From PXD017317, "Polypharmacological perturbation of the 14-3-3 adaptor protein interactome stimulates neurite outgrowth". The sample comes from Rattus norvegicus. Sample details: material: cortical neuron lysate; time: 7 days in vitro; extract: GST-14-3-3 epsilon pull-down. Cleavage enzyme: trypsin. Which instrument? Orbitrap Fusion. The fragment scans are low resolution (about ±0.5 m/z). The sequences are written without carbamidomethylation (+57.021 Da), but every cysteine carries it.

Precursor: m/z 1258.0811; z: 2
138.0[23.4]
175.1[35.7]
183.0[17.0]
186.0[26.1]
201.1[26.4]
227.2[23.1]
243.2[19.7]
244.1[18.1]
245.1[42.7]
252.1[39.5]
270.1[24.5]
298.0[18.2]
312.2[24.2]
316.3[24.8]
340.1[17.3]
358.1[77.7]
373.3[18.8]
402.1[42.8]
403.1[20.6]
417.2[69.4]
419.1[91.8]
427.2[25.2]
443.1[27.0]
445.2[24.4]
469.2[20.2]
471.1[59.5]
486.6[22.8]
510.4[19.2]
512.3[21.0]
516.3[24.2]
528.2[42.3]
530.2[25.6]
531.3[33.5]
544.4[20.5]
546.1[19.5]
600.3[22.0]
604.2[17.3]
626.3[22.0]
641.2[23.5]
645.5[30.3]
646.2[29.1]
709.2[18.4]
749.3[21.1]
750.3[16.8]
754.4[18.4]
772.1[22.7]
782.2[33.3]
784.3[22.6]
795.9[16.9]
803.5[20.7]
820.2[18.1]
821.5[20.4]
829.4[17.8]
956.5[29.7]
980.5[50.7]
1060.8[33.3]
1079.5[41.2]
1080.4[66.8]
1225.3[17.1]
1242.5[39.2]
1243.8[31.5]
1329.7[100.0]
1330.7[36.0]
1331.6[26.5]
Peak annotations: 1329.7 = y11, 419.1 = y3, 980.5 = y8, 1079.5 = y9, 1242.5 = y10, 1330.7 = y11+i, 175.1 = y1, 531.3 = y4-NH3, 645.5 = b6, 201.1 = b2, 530.2 = y4-H2O, 270.1 = b3-H2O, 516.3 = b5, 373.3 = a4, 183.0 = b2-H2O
Proposed peptide: VTSLDELLEGESYVCASNEPFR
Probability: 0.99
Calculated monoisotopic mass: 2514.1584 Da; Share of listed intensity explained: 31%; Backbone bonds with an ion: 9 of 21; Source protein: Serine/threonine-protein kinase DCLK2 (Dclk2, Q5MPA9); Location: 132-153; Protein's organism: Rattus norvegicus; Observed mass: 2514.148 Da; Order not shown by the fragments: V1-T2, S3-D5, L7-E11, C15-E19, P20-F21